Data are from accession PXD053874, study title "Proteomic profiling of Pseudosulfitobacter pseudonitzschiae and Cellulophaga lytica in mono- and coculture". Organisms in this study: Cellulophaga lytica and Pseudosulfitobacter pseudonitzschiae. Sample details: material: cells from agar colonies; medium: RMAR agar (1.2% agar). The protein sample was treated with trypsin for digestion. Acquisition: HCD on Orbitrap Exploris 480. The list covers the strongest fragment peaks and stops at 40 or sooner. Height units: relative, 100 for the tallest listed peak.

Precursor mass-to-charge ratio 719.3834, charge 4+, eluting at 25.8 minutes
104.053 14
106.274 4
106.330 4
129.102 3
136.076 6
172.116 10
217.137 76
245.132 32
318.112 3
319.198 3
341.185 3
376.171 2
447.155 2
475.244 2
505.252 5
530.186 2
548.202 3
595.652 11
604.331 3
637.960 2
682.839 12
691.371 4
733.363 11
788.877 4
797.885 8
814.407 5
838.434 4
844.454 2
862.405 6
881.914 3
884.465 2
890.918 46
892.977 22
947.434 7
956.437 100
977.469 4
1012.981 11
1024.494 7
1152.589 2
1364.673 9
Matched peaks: 844.454 = y15++, 892.977 = y16++, 595.652 = y16+++, 814.407 = b8, 977.469 = b9, 884.465 = y16-NH3++, 136.076 = immonium Y
Interpretation: TNGKEVNAYIPGEGHNLQEHSIVLVR - low
Precursor neutral mass: 2873.504 Da